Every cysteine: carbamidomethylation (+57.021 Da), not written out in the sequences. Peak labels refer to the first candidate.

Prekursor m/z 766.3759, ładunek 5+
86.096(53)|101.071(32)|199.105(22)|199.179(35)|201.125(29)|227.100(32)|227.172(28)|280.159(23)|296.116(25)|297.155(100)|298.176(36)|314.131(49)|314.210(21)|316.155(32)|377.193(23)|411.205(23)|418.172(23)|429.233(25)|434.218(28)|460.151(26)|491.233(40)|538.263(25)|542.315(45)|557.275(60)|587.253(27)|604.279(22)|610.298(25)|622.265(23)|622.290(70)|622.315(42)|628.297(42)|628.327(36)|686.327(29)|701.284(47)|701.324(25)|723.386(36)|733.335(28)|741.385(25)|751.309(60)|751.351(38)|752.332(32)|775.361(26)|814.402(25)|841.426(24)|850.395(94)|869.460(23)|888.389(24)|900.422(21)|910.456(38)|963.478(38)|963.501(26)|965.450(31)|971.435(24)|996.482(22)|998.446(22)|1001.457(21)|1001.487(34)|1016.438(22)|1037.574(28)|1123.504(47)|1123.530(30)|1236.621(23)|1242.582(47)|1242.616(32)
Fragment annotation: {"y4": 434.218, "y6 +MG": 622.290, "y8 +VE": 850.395, "y9 +I": 963.478, "y10 +C": 1123.504, "y14²⁺": 775.361, "b2 +II": 227.172, "b3 +S": 314.210, "b5 +LD": 542.315, "b8 +PSD": 841.426, "b9 +C": 1001.457, "b11 +LQ": 1242.616, "y6-H2O": 604.279, "y11-NH3²⁺": 610.298, "a2": 199.179, "internal PAQ": 297.155, "internal PLS": 298.176, "internal PES": 314.131, "internal SMQA": 418.172, "internal ISLD": 429.233, "internal PSDC": 460.151, "internal PLSMQ": 557.275, "immonium L/I": 86.096, "immonium Q": 101.071}
Call: IISLDPSDCLQPLSMQALPAQPESLCIVEMGGTEK
How sure: 90%
Mods: only the fixed ones
Elemental formula: C163H271N41O56S4
Theoretical neutral mass: 3826.8501 Da
Cleavages seen: 12 of 34
From protein: Splicing factor 3B subunit 3 (SF3B3, Q15393)
Location: 616-650
Protein's organism: Homo sapiens
Neutral mass: 3826.843 Da

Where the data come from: organism=Homo sapiens. Recorded for this sample: material: induced pluripotent stem cells; strain: 32R1-P32. For digestion, trypsin was used. Acquisition was done on TripleTOF 5600.